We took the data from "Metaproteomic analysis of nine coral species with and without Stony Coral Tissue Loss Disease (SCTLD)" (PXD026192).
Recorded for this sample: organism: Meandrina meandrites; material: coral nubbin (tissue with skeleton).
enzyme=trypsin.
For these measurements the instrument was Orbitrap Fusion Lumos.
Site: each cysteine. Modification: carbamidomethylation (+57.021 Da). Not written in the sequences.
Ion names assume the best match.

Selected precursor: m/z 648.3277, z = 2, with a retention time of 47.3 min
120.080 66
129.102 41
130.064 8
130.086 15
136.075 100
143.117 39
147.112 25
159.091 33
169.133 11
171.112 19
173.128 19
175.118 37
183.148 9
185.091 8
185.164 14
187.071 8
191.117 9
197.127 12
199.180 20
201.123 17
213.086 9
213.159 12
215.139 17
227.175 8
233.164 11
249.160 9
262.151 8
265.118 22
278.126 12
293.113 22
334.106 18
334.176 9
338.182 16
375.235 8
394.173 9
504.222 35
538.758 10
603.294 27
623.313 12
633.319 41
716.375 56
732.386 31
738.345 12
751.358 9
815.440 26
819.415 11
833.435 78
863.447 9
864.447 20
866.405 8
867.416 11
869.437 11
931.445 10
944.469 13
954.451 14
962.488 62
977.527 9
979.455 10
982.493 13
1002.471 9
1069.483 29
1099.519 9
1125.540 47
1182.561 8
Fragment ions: 175.118 y1, 262.151 y2, 375.235 y3, 633.319 y5, 732.386 y6, 833.435 y7, 1125.540 y9, 171.112 b2, 334.176 b3, 944.469 y8-H2O, 143.117 a2, 136.075 Imm-Y
Proposed sequence: GIYETVEEISR, probability 0.99
PTMs: none
Chemical formula: C56H90N14O21
Theoretical neutral mass: 1294.6405 Da
Bond coverage: 8 of 10
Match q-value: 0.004